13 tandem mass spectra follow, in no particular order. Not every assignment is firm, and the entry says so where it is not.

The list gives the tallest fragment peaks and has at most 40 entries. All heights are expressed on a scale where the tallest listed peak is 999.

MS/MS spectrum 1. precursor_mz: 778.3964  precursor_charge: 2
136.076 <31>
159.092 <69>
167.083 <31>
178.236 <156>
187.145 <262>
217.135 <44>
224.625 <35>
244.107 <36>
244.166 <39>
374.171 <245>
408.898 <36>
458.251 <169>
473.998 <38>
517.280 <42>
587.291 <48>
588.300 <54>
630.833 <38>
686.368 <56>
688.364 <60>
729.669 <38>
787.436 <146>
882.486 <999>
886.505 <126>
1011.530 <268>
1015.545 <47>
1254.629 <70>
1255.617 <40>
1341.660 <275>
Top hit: TLSGWEPVVEPWR (confidence 99%)
Observed mass: 1554.778 Da
Annotated peaks:
- 458.251: y3+
- 587.291: y4+
- 686.368: y5+
- 882.486: y7+
- 1011.530: y8+
- 1254.629: y10+
- 1341.660: y11+
- 187.145: a2+
- 244.107: internal-GW
- 159.092: immonium W

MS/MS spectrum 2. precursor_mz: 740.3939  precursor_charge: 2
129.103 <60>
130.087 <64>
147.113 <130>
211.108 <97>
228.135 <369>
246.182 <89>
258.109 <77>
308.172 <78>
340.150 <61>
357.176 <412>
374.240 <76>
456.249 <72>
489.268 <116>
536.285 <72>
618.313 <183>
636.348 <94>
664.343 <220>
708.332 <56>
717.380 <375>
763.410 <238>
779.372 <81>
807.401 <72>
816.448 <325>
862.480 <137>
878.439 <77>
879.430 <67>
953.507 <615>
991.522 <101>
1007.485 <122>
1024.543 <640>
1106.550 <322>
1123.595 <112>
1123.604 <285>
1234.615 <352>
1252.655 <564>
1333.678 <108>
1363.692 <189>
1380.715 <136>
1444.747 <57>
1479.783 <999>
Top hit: VQEVAHVVEDQVK (confidence 99%)
Observed mass: 1478.773 Da
Annotated peaks:
- 147.113: y1+
- 246.182: y2+
- 374.240: y3+
- 489.268: y4+
- 618.313: y5+
- 717.380: y6+
- 816.448: y7+
- 953.507: y8+
- 1024.543: y9+
- 1123.604: y10+
- 1252.655: y11+
- 1380.715: y12+
- 228.135: b2+
- 357.176: b3+
- 456.249: b4+
- 664.343: b6+
- 763.410: b7+
- 862.480: b8+
- 991.522: b9+
- 1106.550: b10+
- 1234.615: b11+
- 1333.678: b12+
- 129.103: y1-H2O+
- 130.087: y1-NH3+
- 1363.692: y12-NH3+
- 211.108: b2-NH3+
- 340.150: b3-NH3+
- 636.348: a6+
- 1479.783: prec+
- 258.109: internal-QE
- 308.172: internal-VAH

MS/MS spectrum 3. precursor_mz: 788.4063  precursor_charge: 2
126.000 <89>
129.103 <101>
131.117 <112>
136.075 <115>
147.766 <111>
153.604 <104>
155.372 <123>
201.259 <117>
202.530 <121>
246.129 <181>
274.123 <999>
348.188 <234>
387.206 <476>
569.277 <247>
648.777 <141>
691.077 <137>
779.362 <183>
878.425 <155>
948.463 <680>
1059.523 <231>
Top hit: LC(+57.02)ILQGLSDDINSK (confidence 90%)
Observed mass: 1574.798 Da
Annotated peaks:
- 348.188: y3+
- 948.463: y9+
- 274.123: b2+
- 387.206: b3+
- 129.103: y1-H2O+
- 246.129: a2+

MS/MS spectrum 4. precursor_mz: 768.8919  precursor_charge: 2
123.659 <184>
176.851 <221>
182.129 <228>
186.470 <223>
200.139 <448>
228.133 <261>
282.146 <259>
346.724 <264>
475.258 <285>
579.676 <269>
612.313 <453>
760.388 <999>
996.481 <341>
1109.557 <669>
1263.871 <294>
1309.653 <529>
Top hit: QVAELQQQHAQEK (confidence 90%)
Observed mass: 1535.769 Da
Annotated peaks:
- 475.258: y4+
- 612.313: y5+
- 996.481: y8+
- 1109.557: y9+
- 1309.653: y11+
- 228.133: b2+
- 282.146: b3-NH3+
- 200.139: a2+
- 760.388: prec-NH3++

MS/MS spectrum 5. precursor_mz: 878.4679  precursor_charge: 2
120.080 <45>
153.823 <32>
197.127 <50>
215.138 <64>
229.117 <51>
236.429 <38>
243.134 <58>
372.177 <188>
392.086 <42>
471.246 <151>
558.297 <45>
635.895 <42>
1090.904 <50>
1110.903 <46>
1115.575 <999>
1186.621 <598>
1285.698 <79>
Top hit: EIEVVAPFDLNLGSPR (confidence 90%)
Observed mass: 1754.921 Da
Annotated peaks:
- 558.297: y10++
- 1186.621: y11+
- 1285.698: y12+
- 243.134: b2+
- 372.177: b3+
- 471.246: b4+
- 215.138: a2+
- 229.117: internal-EV
- 120.080: immonium F

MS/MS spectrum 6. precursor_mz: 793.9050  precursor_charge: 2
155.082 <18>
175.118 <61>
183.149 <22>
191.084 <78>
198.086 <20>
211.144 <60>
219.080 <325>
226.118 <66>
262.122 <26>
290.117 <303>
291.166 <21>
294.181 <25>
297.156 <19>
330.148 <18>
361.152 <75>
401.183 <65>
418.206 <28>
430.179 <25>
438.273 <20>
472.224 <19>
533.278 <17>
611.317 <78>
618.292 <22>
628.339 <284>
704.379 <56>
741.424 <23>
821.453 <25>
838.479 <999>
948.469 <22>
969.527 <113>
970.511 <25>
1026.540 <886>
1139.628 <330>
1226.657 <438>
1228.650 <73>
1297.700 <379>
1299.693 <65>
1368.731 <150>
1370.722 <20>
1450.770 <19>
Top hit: M(+15.99)AAASLGMPLPINER (confidence 99%)
Observed mass: 1585.795 Da
Annotated peaks:
- 175.118: y1+
- 418.206: y3+
- 628.339: y5+
- 741.424: y6+
- 838.479: y7+
- 969.527: y8+
- 1026.540: y9+
- 1139.628: y10+
- 1226.657: y11+
- 1297.700: y12+
- 1368.731: y13+
- 219.080: b2+
- 290.117: b3+
- 361.152: b4+
- 618.292: b7+
- 401.183: y3-NH3+
- 611.317: y5-NH3+
- 821.453: y7-NH3+
- 155.082: b2-CH4SO+
- 226.118: b3-CH4SO+
- 297.156: b4-CH4SO+
- 430.179: b5-H2O+
- 191.084: a2+
- 262.122: a3+
- 183.149: internal-PL-CO
- 211.144: internal-PL
- 438.273: internal-LPIN

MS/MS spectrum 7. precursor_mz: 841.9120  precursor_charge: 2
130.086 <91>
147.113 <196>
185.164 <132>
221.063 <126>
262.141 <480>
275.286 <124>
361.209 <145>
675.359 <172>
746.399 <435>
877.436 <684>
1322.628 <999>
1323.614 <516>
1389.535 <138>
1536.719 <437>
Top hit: RGTNVFAMTQTDVDK (confidence 90%)
Observed mass: 1681.809 Da
Annotated peaks:
- 147.113: y1+
- 262.141: y2+
- 361.209: y3+
- 675.359: b6+
- 746.399: b7+
- 877.436: b8+
- 1322.628: b12+
- 1536.719: b14+
- 130.086: y1-NH3+

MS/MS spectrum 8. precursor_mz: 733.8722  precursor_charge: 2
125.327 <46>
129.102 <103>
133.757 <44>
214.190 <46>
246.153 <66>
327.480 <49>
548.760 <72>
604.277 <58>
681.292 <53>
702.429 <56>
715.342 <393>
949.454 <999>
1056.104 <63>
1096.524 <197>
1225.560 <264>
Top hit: KIEFPHPNEEAR (confidence 90%)
Observed mass: 1465.730 Da
Annotated peaks:
- 246.153: y2+
- 715.342: y6+
- 949.454: y8+
- 1096.524: y9+
- 548.760: y9++
- 1225.560: y10+
- 604.277: y10-H2O++
- 214.190: a2+

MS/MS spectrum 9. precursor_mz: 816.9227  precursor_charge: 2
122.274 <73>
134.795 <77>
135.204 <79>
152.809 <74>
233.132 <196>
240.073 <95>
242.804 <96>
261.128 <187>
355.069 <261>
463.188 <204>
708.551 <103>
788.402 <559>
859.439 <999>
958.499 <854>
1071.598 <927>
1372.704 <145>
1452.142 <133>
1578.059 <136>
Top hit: M(+15.99)LSDVLVAGGNSQVAR (confidence 90%)
Observed mass: 1631.831 Da
Annotated peaks:
- 788.402: y8+
- 859.439: y9+
- 958.499: y10+
- 1071.598: y11+
- 1372.704: y14+
- 261.128: b2+
- 463.188: b4+
- 233.132: a2+

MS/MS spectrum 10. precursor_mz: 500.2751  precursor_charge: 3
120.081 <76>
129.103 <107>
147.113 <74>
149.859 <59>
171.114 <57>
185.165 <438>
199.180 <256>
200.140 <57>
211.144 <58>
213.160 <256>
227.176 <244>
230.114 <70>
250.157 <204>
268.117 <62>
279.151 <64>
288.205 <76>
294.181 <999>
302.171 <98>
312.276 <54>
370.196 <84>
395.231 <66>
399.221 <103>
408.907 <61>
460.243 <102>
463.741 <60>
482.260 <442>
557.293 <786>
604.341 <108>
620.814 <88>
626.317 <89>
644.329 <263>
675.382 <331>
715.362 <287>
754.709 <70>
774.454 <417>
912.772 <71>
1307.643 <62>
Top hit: VLASLATQASPPSEK (confidence 90%)
Observed mass: 1497.803 Da
Annotated peaks:
- 147.113: y1+
- 460.243: y4+
- 557.293: y5+
- 279.151: y5++
- 644.329: y6+
- 715.362: y7+
- 213.160: b2+
- 129.103: y1-H2O+
- 626.317: y6-H2O+
- 463.741: y9-H2O++
- 185.165: a2+

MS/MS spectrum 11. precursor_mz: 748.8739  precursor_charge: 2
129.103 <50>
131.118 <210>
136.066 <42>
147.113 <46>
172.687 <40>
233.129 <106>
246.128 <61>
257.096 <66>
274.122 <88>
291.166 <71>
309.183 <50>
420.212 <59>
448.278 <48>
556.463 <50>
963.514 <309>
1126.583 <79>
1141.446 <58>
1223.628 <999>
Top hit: LC(+57.02)PYNSSNITTVK (confidence 90%)
Observed mass: 1495.733 Da
Annotated peaks:
- 147.113: y1+
- 448.278: y4+
- 963.514: y9+
- 1126.583: y10+
- 1223.628: y11+
- 274.122: b2+
- 129.103: y1-H2O+
- 246.128: a2+

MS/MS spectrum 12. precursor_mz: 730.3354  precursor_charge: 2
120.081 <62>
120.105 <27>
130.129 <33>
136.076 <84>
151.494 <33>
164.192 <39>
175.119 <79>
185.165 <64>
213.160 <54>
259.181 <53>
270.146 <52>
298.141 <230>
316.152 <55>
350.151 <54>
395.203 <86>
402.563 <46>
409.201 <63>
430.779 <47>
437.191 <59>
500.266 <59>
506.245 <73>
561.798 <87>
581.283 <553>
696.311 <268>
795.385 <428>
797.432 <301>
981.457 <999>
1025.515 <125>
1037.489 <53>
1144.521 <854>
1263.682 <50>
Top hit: DSIYWVDWGYR (confidence 99%)
Observed mass: 1458.656 Da
Annotated peaks:
- 175.119: y1+
- 395.203: y3+
- 581.283: y4+
- 696.311: y5+
- 795.385: y6+
- 981.457: y7+
- 1144.521: y8+
- 316.152: b3+
- 298.141: b3-H2O+
- 350.151: internal-YW
- 136.076: immonium Y

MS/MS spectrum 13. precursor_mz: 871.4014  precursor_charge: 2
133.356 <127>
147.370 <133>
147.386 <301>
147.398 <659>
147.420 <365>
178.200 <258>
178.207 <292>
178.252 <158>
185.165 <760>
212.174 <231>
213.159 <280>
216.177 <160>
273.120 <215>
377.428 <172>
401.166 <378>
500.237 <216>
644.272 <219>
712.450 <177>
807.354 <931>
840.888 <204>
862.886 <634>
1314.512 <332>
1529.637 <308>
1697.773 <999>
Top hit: LVYLDSEDEEDMKR (confidence 60%)
Observed mass: 1740.788 Da
Annotated peaks:
- 807.354: y6+
- 1529.637: y12+
- 213.159: b2+
- 185.165: a2+
- 862.886: prec-NH3++

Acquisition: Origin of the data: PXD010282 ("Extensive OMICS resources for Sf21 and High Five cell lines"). The study covers Spodoptera frugiperda and Trichoplusia ni. The proteins underwent trypsin digestion. The peak lists were processed by MaxQuant, which moves fragments of known charge to their 1+ m/z.